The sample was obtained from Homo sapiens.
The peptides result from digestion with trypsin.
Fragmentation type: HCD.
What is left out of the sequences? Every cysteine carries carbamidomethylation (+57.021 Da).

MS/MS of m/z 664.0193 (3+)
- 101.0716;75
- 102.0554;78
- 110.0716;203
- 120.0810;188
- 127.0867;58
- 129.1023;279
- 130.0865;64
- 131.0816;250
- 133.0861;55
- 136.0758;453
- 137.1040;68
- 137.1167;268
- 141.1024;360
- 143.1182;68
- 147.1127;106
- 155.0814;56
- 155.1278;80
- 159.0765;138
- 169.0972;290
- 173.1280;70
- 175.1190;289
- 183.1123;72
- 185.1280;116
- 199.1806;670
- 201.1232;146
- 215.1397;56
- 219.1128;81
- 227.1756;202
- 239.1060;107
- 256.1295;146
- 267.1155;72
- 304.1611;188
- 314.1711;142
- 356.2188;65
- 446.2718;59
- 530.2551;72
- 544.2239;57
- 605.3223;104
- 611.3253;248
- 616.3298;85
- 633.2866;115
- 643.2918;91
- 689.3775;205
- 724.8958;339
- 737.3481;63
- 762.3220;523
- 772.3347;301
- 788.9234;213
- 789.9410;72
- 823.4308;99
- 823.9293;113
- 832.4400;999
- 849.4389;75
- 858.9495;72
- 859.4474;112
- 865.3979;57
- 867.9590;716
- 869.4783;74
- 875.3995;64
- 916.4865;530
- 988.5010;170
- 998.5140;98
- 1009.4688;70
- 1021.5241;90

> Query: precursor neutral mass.
Neutral mass = 3 × (m/z − 1.00728) = 1989.036 Da.

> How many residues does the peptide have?
Its length is 20 residues.

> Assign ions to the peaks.
832.44	y16++
867.96	y17++
916.49	y18++
724.90	y14++
175.12	y1
131.08	a2
611.33	y18+++
788.92	y15++
689.38	y13++
256.13	b3
159.08	b2
823.93	y16-NH3++
859.45	y17-NH3++
823.43	y16-H2O++
1021.52	y10
849.44	y8
101.07	Q immonium
858.95	y17-H2O++
446.27	y4

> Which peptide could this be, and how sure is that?
1. SAPASQASLRATSSTQSLAR - 99%